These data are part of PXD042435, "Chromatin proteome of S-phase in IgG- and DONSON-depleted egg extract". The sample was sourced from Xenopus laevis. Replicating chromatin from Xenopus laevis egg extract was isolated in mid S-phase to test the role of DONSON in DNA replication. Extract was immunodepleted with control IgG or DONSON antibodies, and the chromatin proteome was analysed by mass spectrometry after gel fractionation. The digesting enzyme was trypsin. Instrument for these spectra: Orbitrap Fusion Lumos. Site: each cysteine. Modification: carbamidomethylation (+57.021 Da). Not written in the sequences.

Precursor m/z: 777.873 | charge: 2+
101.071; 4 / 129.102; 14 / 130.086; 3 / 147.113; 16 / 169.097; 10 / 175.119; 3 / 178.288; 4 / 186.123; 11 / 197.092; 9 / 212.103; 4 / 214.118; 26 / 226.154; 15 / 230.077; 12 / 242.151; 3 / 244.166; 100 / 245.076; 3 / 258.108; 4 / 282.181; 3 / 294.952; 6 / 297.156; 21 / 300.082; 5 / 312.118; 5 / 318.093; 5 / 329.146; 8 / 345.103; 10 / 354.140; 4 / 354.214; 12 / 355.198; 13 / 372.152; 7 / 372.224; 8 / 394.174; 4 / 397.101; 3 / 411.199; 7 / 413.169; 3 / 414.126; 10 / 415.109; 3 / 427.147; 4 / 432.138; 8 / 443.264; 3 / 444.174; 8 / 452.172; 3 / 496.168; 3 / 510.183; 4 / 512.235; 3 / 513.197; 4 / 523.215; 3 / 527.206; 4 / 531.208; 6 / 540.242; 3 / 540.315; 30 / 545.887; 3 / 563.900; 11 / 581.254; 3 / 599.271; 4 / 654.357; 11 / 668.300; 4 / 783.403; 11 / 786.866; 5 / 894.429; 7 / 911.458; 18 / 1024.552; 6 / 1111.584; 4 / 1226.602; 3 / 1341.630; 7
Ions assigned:
mz,ion
147.113,y1 +K
244.166,y2 +P
372.224,y3 +Q
443.264,y4 +A
540.315,y5 +P
654.357,y6 +N
783.403,y7 +E
911.458,y8 +Q
1024.552,y9 +I
1111.584,y10 +S
1226.602,y11 +D
1341.630,y12 +D
214.118,b2 +VN
329.146,b3 +D
444.174,b4 +D
531.208,b5 +S
129.102,y1-H2O
130.086,y1-NH3
226.154,y2-H2O
354.214,y3-H2O
355.198,y3-NH3
894.429,y8-NH3
197.092,b2-NH3
312.118,b3-NH3
427.147,b4-NH3
513.197,b5-H2O
186.123,a2
169.097,internal-PA
212.103,internal-NP
230.077,internal-ND
242.151,internal-IQ
258.108,internal-QE
297.156,internal-PAQ
300.082,internal-DDS-H2O
318.093,internal-DDS
345.103,internal-NDD
354.140,internal-QEN-H2O
372.152,internal-QEN
411.199,internal-NPAQ
432.138,internal-NDDS
101.071,imm Q
Best match: VNDDSIQENPAQPK - confident
Calculated mass: 1553.7322 Da; Matched intensity: 83%; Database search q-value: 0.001; Precursor neutral mass: 1553.731 Da